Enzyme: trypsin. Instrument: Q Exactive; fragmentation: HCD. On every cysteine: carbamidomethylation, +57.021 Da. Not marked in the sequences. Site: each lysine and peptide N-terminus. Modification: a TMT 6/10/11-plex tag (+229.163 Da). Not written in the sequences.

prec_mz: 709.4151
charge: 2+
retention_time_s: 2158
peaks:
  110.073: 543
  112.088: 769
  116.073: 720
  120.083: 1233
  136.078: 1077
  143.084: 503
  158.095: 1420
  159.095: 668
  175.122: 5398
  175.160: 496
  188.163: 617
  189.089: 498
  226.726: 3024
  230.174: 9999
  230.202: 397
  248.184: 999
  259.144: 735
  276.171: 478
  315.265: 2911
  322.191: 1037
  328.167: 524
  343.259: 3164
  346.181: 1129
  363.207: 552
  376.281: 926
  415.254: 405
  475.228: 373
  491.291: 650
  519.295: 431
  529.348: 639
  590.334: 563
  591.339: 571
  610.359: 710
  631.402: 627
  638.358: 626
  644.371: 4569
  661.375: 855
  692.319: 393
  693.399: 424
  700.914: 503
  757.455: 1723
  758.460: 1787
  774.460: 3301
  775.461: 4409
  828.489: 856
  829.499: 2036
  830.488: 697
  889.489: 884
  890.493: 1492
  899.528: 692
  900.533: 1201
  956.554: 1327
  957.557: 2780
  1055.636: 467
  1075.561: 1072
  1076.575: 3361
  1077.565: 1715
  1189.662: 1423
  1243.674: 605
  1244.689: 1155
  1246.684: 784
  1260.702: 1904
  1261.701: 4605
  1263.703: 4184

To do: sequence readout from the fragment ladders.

The precursor, m/z 709.4151 with charge state 2+, has neutral mass 1416.816 Da.

y ions read from the C-terminal end; the starting point is water plus a proton (19.018):
y1 175.122: +156.104 = R
y2 276.171: +101.049 = T
y3 363.207: +87.036 = S
y ion 519.295: +156.088 = tentatively R, or G + V, order unknown
y ion 590.334: +71.039 = A
y ion 661.375: +71.041 = A
y ion 774.460: +113.085 = L/I
y ion 889.489: +115.029 = D
y ion 1075.561: +186.072 = W
Remainder from the last y ion to MH+: 342.26 = L/I with the terminal +229.16

b series, read from the N-terminus, beginning at a proton (1.007):
b1 343.259: +342.252 = L/I with the terminal +229.16
b2 529.348: +186.089 = W
b3 644.371: +115.023 = D
b4 757.455: +113.084 = L/I
b5 828.489: +71.034 = A
b6 899.528: +71.039 = A
b7 956.554: +57.026 = G
b8 1055.636: +99.082 = V
Remainder from the last b ion to MH+ minus water: 344.18 = an unresolved gap

So the match is LWDLAAGVSTR, and its mass works out to 1416.793 Da. The masses do not tell L from I, so that choice is not read from the ladders.

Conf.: 99%
Marked peaks: immonium R-NH3 at 112.088, y1-NH3 at 158.095, immonium W at 159.095, y1 at 175.122, intact tag at 230.174, y2-NH3 at 259.144, y2 at 276.171, a1 at 315.265, y7-H2O²⁺ at 322.191, b1 at 343.259, y3-NH3 at 346.181, y3 at 363.207, y5 at 519.295, b2 at 529.348, y6 at 590.334, b3 at 644.371, y7 at 661.375, b4 at 757.455, y8 at 774.460, b5 at 828.489, y9 at 889.489, b6 at 899.528, b7 at 956.554, b8 at 1055.636, y10 at 1075.561